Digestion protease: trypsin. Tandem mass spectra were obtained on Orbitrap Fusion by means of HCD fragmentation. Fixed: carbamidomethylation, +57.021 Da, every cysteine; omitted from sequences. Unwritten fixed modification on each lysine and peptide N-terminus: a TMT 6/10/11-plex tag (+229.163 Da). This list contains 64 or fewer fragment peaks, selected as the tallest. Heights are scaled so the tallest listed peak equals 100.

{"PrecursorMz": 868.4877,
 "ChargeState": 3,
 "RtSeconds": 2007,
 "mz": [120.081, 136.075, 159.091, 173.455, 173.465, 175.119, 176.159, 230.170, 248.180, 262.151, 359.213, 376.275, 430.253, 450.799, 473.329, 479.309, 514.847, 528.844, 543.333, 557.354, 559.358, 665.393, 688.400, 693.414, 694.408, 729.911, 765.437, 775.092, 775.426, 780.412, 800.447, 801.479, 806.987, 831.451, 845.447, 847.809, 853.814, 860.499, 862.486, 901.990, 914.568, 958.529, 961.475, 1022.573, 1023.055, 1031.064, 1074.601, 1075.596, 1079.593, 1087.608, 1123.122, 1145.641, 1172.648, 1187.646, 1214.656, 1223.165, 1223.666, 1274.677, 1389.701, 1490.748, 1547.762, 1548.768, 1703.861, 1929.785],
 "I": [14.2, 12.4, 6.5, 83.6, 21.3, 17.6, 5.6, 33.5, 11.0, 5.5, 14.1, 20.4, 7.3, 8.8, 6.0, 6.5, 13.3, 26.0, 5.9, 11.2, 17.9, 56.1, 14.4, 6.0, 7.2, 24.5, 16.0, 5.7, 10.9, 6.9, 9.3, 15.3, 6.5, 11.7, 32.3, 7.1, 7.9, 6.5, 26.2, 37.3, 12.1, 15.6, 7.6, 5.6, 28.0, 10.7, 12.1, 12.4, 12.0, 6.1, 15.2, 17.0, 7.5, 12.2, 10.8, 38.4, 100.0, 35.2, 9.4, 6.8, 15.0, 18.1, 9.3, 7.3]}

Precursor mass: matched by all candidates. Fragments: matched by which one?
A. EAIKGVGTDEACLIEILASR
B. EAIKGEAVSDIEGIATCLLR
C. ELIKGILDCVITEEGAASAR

Option A: EAIKGVGTDEACLIEILASR.

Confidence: confident
Fragment matches:
665.393  b9(2+)
901.990  b13(2+)
1274.677  y11
230.170  cleaved tag
845.447  b12(2+)
1023.055  b15(2+)
862.486  p-18(3+)
528.844  b6(2+)
729.911  b10(2+)
1548.768  y14 13C
559.358  y5
175.119  y1
1145.641  y10
765.437  b11(2+)
958.529  b14(2+)
801.479  y7
1123.122  y19(2+)
1547.762  y14
688.400  y6
359.213  b1
1075.596  y9 13C
914.568  y8
1074.601  y9
1079.593  b16(2+)
557.354  b7(2+)
1031.064  y17(2+)
1389.701  y12
1703.861  y16
450.799  b4(2+)
430.253  b2
1490.748  y13
479.309  b5(2+)
1087.608  y18(2+)
543.333  b3
262.151  y2